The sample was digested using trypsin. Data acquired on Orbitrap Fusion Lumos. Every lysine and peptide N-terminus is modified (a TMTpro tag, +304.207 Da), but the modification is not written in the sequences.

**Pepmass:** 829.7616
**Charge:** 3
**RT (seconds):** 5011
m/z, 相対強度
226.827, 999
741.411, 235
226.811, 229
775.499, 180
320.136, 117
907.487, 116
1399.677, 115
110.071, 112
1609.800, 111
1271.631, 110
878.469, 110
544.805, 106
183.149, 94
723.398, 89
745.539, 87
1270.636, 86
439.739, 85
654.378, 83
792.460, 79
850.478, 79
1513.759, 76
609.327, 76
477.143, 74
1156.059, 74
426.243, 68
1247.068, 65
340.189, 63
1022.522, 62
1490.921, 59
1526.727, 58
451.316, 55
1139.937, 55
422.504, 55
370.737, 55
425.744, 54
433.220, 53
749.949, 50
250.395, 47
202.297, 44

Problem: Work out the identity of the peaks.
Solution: 340.189 y5++; 792.460 y6+ +I; 907.487 y7+ +D; 1022.522 y8+ +D; 1270.636 y10+ +FT; 1399.677 y11+ +E; 1609.800 y13+ +PI; 654.378 b3+ +FTT; 741.411 b4+ +S; 878.469 b5+ +H; 439.739 b5++; 544.805 b7++ +PI; 609.327 b8++ +E; 723.398 b4-H2O+; 850.478 a5+; 110.071 imm(H); 1271.631 y10+ isotope

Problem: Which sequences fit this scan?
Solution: FTTSHPIEFTDDIIEVYR
Certainty: 0.99

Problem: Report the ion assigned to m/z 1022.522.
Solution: m/z 1022.522, ion y8+, the last 8 residues (DDIIEVYR), charge 1+.

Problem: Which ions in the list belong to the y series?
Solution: y5, y6, y7, y8, y10, y11 and y13.